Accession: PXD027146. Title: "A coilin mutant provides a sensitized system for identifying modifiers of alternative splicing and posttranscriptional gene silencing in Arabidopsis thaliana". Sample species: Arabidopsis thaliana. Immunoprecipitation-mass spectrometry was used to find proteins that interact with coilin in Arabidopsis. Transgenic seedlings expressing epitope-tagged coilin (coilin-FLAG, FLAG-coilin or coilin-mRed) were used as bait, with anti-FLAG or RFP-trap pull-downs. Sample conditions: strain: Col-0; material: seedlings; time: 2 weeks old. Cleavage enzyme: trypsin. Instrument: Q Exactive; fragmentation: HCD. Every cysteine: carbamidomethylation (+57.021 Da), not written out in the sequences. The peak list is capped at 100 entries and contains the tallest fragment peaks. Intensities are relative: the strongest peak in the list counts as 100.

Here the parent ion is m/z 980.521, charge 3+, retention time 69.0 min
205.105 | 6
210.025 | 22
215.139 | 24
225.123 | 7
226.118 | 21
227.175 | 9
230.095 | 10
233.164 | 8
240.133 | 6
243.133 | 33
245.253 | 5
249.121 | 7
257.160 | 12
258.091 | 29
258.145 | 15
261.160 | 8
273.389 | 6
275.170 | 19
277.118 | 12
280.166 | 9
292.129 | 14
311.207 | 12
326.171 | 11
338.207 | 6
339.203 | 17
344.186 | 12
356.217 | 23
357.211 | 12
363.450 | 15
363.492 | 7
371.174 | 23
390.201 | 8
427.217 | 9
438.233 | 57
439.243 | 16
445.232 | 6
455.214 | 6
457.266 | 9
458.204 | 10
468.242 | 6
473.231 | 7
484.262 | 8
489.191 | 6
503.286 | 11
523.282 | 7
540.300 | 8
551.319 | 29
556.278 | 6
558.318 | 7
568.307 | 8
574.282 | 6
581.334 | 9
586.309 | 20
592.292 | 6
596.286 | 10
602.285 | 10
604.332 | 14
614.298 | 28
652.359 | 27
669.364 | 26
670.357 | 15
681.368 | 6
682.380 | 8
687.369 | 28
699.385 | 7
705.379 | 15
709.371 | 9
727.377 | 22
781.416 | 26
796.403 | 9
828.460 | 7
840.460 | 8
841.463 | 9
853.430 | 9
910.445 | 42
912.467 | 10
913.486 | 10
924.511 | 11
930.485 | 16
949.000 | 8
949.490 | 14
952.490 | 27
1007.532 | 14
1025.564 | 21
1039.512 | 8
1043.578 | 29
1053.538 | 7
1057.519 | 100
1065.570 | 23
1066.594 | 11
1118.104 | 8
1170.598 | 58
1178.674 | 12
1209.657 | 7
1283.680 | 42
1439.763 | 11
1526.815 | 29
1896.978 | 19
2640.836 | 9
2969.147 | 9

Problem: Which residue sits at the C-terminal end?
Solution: That is lysine (K).

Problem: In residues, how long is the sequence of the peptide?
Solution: It has 26 residues.

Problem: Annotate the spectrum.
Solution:
- y8, 1057.519
- y9, 1170.598
- y3, 438.233
- y10, 1283.680
- y7, 910.445
- b2, 243.133
- b10, 1043.578
- y4, 551.319
- y13, 1526.815
- internal PC, 258.091
- b6-H2O, 687.369
- internal PCLSGV, 614.298
- y5, 652.359
- y6, 781.416
- a2, 215.139
- b3, 356.217
- internal LPC, 371.174
- b10-H2O, 1025.564
- internal PGA, 226.118
- y2, 275.170
- y16, 1896.978
- internal PGAL, 339.203
- b9, 930.485
- y2-NH3, 258.145
- b6, 705.379
- b5, 604.332
- internal YQ, 292.129
- internal LSGV, 357.211
- internal FE, 277.118
- y2-H2O, 257.160
- b4, 503.286
- y12, 1439.763
- b9-H2O, 912.467
- internal PGALPC, 596.286
- internal PCLS, 458.204
- internal PC-CO, 230.095
- internal LL, 227.175
- internal LFE, 390.201
- y20^2+, 1118.104
- y8-H2O, 1039.512
- internal LF-CO, 233.164
- internal LF, 261.160
- y16^2+, 949.000
- b2-H2O, 225.123
- internal FT, 249.121
- b3-H2O, 338.207

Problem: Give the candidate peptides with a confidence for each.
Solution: ELLFTTPGALPCLSGVILFEETLYQK, almost certain

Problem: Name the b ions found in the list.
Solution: b2, b3, b4, b5, b6, b9 and b10.